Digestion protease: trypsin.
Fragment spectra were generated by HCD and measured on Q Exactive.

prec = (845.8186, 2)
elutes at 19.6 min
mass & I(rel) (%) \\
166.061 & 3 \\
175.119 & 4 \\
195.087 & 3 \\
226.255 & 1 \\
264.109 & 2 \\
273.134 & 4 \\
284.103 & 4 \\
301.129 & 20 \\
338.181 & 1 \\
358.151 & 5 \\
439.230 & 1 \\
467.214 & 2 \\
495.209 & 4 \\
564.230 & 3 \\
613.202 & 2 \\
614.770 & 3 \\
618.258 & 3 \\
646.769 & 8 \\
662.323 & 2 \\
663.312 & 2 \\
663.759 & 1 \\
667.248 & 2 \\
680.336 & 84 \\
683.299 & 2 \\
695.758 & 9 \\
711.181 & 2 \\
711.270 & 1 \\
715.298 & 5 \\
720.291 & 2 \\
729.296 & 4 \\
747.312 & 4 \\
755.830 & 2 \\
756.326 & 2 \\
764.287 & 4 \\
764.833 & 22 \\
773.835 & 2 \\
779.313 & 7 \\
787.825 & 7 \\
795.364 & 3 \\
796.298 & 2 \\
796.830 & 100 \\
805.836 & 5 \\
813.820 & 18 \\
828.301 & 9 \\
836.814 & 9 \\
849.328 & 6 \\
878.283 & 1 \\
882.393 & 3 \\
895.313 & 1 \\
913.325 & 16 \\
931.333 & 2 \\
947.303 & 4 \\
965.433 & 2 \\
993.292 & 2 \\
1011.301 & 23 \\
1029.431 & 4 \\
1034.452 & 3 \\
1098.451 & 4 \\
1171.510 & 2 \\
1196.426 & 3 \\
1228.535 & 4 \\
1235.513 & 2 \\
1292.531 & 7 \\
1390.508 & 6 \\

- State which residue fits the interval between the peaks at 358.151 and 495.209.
  The distance between the peaks is 137.058, which fits the residue mass of histidine (H), 137.059.

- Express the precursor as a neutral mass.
  Multiplying (m/z − 1.00728) by 2 gives a neutral mass of 1689.623 Da.

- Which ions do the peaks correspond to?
  175.12 is y(1), 195.09 is int. HG, 273.13 is a(2), 301.13 is b(2), 338.18 is y(2), 358.15 is b(3), 439.23 is y(3), 467.21 is a(4), 495.21 is b(4), 564.23 is b(5)-H3PO4, 618.26 is y(11)-H3PO4^2, 646.77 is y(12)-H3PO4^2, 662.32 is y(6)-H2O, 663.31 is y(6)-NH3, 663.76 is y(12)-CH4SO^2, 667.25 is y(11)^2, 680.34 is y(6), 695.76 is y(12)^2, 711.27 is b(6)-H3PO4, 715.30 is y(13)-H3PO4^2, 764.29 is y(13)^2, 795.36 is y(7), 796.83 is prec-H3PO4^2, 813.82 is prec-CH4SO^2, 836.81 is prec-H2O^2, 882.39 is y(8), 913.33 is b(8)-H3PO4, 947.30 is b(8)-CH4SO, 965.43 is y(9)-CH4SO, 993.29 is b(8)-H2O, 1011.30 is b(8), 1029.43 is y(9), 1098.45 is y(10)-H3PO4, 1196.43 is y(10), 1235.51 is y(11)-H3PO4, 1292.53 is y(12)-H3PO4, 1390.51 is y(12)

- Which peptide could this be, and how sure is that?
  YHGHS(+79.97)M(+15.99)SDPGSTYR
Probability correct: 99%

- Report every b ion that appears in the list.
  b2, b3, b4 and b8.

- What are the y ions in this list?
  y1, y2, y3, y6, y7, y8, y9, y10, y11, y12 and y13.

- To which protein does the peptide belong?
  Pyruvate dehydrogenase E1 component subunit alpha-1, mitochondrial (E1 ALPHA, P52901), residues 288 to 301 (shared; other genes: 5).